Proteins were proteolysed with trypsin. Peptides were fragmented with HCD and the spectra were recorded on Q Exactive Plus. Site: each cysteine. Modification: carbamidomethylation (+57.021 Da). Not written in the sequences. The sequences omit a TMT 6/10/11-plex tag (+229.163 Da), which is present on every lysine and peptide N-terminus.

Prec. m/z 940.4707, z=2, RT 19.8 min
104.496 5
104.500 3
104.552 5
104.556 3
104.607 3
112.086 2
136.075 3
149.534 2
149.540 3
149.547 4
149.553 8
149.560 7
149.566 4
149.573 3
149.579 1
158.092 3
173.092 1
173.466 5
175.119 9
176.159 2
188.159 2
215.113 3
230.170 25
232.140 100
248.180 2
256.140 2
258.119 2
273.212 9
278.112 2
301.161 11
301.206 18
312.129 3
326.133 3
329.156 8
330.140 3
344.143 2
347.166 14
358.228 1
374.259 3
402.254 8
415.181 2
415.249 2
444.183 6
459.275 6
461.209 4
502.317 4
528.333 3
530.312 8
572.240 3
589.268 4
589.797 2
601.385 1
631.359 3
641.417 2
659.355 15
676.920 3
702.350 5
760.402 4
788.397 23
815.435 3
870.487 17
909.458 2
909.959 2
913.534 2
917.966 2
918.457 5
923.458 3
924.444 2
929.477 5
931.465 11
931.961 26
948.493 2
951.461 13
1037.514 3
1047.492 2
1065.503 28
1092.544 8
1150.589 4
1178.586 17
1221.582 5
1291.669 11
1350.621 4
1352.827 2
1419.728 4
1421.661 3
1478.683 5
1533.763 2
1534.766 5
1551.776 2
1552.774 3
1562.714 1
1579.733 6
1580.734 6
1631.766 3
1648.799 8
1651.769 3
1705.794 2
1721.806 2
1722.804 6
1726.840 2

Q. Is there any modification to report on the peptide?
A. Yes, record deamidation on N13.

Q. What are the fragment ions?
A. 232.14 is y2, 1065.50 is b8, 931.96 is precursor-NH3²⁺, 230.17 is tag ion, 788.40 is b6, 301.21 is b1, 1178.59 is b9, 659.36 is b5, 347.17 is y3, 951.46 is b7, 931.47 is precursor-H2O²⁺, 1291.67 is b10, 273.21 is a1, 175.12 is y1, 1648.80 is b13, 402.25 is b2, 329.16 is y3-H2O, 1092.54 is y9, 530.31 is b4, 459.28 is b3, 1580.73 is y14 isotope, 1579.73 is y14, 444.18 is y4-NH3, 1478.68 is y13, 702.35 is y6, 929.48 is y8, 1221.58 is y10, 1150.59 is a9, 589.27 is y5, 461.21 is y4, 1350.62 is y11, 1419.73 is b11, 760.40 is a6, 502.32 is a4, 215.11 is y2-NH3, 631.36 is a5, 572.24 is y5-NH3, 374.26 is a2, 330.14 is y3-NH3, 1037.51 is a8, 158.09 is y1-NH3, 1421.66 is y12, 815.44 is y7, 1631.77 is b13-NH3, 136.08 is Y immonium, 278.11 is int YN, 112.09 is R-NH3 immonium, 1533.76 is b12, 1047.49 is b8-H2O, 1562.71 is y14-NH3

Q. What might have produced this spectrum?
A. ATGAEEYNILQNN[Deamidated]GR
Probability: 99%

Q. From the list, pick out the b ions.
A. b1, b2, b3, b4, b5, b6, b7, b8, b9, b10, b11, b12 and b13.

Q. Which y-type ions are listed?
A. y1, y2, y3, y4, y5, y6, y7, y8, y9, y10, y11, y12, y13 and y14.